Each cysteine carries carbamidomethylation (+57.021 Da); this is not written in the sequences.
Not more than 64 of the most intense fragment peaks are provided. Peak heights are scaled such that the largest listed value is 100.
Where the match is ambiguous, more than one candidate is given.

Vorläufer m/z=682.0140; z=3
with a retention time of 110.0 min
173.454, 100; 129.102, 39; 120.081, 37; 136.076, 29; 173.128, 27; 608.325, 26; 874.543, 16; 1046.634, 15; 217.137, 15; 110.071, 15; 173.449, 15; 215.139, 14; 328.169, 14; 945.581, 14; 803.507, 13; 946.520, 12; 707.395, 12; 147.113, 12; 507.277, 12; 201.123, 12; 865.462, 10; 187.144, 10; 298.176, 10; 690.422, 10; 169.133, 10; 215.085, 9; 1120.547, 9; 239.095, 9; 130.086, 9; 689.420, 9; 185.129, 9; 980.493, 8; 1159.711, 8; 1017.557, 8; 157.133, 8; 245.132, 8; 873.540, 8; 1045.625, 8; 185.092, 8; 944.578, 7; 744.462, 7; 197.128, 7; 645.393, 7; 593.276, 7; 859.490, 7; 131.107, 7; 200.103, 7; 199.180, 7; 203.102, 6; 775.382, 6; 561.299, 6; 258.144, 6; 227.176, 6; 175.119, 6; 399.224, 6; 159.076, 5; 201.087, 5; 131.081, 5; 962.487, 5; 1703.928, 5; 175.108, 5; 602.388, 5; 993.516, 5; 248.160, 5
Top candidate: LMANYISISADGTVTGTTTK
Match confidence: very high
Elemental formula: C87H146N22O32S; Calculated mass: 2043.0194 Da; Backbone bonds with an ion: 11 of 19; From protein: Outer membrane porin (SMUL_0627, A0AA86ALN7); Residues: 367-386
Assigned peaks: {"129.102": "y1-H2O", "136.076": "imm(Y)", "608.325": "y6", "217.137": "a2", "707.395": "y7", "147.113": "y1", "507.277": "y5", "865.462": "y9", "1120.547": "y12-H2O", "130.086": "y1-NH3", "980.493": "y10", "245.132": "b2", "593.276": "b5", "775.382": "b7-H2O", "258.144": "int. GTV", "962.487": "y10-H2O", "175.108": "y3²⁺", "993.516": "b9", "248.160": "y2"}
Further peaks fit a co-eluting peptide: TTLTAAISAVLATK (2+), giving b2 203.102, y6 602.388, y7 689.420, y9 873.540, y10 944.578, y11 1045.625

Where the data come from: Species listed for the study: Sulfurospirillum multivorans and Sulfurospirillum cavolei NBRC 109482. Conditions of this sample: material: cells; extract: crude extract, short SDS gel cleanup. Proteins were cut into peptides with trypsin. Spectra were acquired by HCD fragmentation; the instrument was Orbitrap Fusion.